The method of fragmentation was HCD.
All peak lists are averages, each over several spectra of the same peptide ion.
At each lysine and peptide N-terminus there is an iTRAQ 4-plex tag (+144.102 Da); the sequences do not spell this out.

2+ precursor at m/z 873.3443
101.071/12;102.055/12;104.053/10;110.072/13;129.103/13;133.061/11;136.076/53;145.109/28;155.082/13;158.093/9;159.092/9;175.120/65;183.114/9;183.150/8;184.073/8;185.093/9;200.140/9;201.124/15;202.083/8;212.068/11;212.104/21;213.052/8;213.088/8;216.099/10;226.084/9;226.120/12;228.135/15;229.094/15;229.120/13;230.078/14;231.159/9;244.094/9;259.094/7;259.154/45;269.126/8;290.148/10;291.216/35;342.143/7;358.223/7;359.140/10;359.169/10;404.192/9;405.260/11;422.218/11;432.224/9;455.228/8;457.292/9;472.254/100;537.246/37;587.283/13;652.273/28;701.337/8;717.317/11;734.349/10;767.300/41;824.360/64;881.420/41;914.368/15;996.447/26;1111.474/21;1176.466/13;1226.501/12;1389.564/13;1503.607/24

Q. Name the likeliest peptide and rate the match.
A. {"NYDDDFFDLS[Phospho]DR": "99%"}

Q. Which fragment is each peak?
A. 175.12 [y1 +R], 290.15 [y2 +D], 259.15 [b1 +N], 422.22 [b2 +Y], 537.25 [b3 +D], 652.27 [b4 +D], 767.30 [b5 +D], 914.37 [b6 +F], 1176.47 [b8 +FD], 158.09 [y1-NH3], 359.17 [y3-H3PO4], 472.25 [y4-H3PO4], 587.28 [y5-H3PO4], 734.35 [y6-H3PO4], 881.42 [y7-H3PO4], 996.45 [y8-H3PO4], 1111.47 [y9-H3PO4], 1226.50 [y10-H3PO4], 1389.56 [y11-H3PO4], 231.16 [a1], 824.36 [precursor-H3PO4(2+)], 201.12 [int DL-CO], 229.12 [int DL], 136.08 [immonium Y], 145.11 [tag ion]

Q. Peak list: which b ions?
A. b1, b2, b3, b4, b5, b6 and b8.

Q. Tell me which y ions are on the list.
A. y1 and y2.